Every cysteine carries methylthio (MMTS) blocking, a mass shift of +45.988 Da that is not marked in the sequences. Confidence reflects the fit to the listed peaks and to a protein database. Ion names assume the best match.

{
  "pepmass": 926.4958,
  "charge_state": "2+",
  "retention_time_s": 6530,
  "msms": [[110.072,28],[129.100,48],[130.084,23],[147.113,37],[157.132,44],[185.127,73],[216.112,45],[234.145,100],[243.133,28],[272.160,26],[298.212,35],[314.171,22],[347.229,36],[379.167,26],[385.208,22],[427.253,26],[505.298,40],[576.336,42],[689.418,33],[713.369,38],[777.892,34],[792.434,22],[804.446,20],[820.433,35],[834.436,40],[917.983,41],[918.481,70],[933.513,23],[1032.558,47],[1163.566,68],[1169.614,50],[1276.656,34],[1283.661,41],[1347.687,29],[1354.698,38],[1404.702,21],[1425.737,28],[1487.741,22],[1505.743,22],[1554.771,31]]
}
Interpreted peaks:
y1 147.113
y2 234.145
y3 347.229
y5 505.298
y6 576.336
y7 689.418
y8 804.446
y10 1032.558
y11 1169.614
y12 1283.661
y13 1354.698
y14 1425.737
y14 2+ 713.369
y15 1554.771
y15 2+ 777.892
y16 2+ 834.436
b2 185.127
b3 298.212
b4 427.253
b8 820.433
b9 933.513
b11 1163.566
b12 1276.656
b13 1347.687
b14 1404.702
b15 1505.743
y1-NH3 130.084
b15-H2O 1487.741
a2 157.132
a8 792.434
precursor-NH3 2+ 917.983
int. IE 243.133
int. GTL 272.160
int. IEA 314.171
int. IEAA 385.208
immonium H 110.072
precursor-NH3 2+ iso1 918.481
Peptide: ALIEAANHIDDIAGTLSK, 99%
Modifications: none
Error: +1.8 ppm
Share of listed intensity explained: 92%
Cleavages seen: 16 of 17
Peptide ends: one end was not made by the enzyme
Residues whose order the peaks leave open: A1-L2

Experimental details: The biological material was derived from Gallus gallus. Sample conditions: strain: specific-pathogen-free White Leghorn; material: spleen; time: 4 days post-infection. The protein sample was treated with trypsin for digestion. Instrument: Q Exactive.